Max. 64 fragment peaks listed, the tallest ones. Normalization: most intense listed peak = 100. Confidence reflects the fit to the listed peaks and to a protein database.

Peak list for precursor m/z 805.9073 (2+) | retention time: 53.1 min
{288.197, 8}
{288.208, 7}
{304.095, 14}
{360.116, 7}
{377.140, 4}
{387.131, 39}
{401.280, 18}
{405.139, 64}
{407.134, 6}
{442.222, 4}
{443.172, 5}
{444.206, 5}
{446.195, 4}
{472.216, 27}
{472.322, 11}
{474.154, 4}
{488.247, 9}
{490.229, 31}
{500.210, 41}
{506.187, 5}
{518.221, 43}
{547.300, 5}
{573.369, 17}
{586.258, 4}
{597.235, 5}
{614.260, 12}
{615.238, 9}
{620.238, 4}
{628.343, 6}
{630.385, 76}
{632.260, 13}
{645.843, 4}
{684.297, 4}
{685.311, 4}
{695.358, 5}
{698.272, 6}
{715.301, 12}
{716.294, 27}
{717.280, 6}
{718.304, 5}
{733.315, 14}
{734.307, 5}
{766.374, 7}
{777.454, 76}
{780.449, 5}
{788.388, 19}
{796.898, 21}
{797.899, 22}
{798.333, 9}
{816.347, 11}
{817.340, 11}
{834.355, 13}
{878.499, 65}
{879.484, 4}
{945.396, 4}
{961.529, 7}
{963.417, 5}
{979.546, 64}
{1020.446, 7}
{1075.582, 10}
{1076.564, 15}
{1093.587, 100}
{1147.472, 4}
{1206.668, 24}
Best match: GMDTINTTFGTAIIR
Confidence: very high
PTMs: none
Elemental formula: C69H115N19O23S
Calculated mass: 1609.8134 Da
Mass error: -8.3 ppm
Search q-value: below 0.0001
Order taken from the database: G1-D3, I14-R15
Fragment assignments:
- y2, 288.20
- b3, 304.10
- b4-H2O, 387.13
- y3, 401.28
- b4, 405.14
- internal DTIN, 444.21
- y4, 472.32
- a5, 490.23
- b5-H2O, 500.21
- b5, 518.22
- y10(2+), 547.30
- y5, 573.37
- b6-H2O, 614.26
- b6-NH3, 615.24
- y6, 630.39
- b6, 632.26
- y12-NH3(2+), 645.84
- b7-H2O, 715.30
- b7-NH3, 716.29
- b7, 733.32
- y7, 777.45
- precursor-H2O(2+), 796.90
- b8-H2O, 816.35
- b8-NH3, 817.34
- b8, 834.36
- y8, 878.50
- y9-H2O, 961.53
- b9-H2O, 963.42
- y9, 979.55
- b10-H2O, 1020.45
- y10-H2O, 1075.58
- y10-NH3, 1076.56
- y10, 1093.59
- y11, 1206.67

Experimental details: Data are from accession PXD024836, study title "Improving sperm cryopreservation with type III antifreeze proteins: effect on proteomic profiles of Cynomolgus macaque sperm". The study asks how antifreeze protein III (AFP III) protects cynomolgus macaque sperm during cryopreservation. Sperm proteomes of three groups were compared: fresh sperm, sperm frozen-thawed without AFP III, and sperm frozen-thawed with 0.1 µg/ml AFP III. Recorded for this sample: organism: Macaca fascicularis; material: sperm. Protein cleavage by trypsin. MS instrument: timsTOF Pro.